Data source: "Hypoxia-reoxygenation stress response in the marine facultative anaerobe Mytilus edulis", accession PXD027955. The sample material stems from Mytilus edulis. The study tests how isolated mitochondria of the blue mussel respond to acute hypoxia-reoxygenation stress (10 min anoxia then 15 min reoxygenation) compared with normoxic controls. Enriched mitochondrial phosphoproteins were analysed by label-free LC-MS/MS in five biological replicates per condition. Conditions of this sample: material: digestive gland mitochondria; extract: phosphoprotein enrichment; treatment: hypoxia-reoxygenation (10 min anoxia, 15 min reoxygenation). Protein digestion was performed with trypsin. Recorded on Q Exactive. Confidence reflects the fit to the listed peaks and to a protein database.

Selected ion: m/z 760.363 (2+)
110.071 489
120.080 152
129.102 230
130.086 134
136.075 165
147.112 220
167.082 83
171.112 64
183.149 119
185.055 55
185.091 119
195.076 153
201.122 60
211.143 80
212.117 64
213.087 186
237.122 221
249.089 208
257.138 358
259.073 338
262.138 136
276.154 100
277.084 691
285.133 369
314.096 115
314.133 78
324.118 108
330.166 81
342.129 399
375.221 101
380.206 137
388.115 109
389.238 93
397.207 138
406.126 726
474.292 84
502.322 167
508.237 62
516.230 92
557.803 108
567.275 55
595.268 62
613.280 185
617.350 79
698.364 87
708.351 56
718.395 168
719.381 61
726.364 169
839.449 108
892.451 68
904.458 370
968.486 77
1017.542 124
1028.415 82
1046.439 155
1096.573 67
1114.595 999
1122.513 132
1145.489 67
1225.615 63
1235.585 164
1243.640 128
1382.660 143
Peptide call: HFIDDTTSEVLDK
Posterior probability: 0.98
Not ruled out: none found
Modified residues: none | Molecular formula: C66H102N16O25 | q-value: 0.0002 | Precursor neutral mass: 1518.711 Da | Order not shown by the fragments: T6-E9
Peak annotations:
110.071  imm(H)
285.133  b2+
257.138  a2+
129.102  y1-H2O+
147.112  y1+
1235.585  y11+
1046.439  b9+
120.080  imm(F)
1382.660  y12+
380.206  b3-H2O+
262.138  y2+
130.086  y1-NH3+
1122.513  y10+
375.221  y3+
474.292  y4+
1028.415  b9-H2O+
892.451  y8+
1145.489  b10+
Looks chimeric with: M(ox)EEPLGETDLIEK, 2+, precursor 760.36. Ions: y2+ 276.154, b2+ 277.084, y3+ 389.238, b3+ 406.126, y4+ 502.322, y5+ 617.350, y6+ 718.395, y8+ 904.458, y9+ 1017.542, y10+ 1114.595, y11+ 1243.640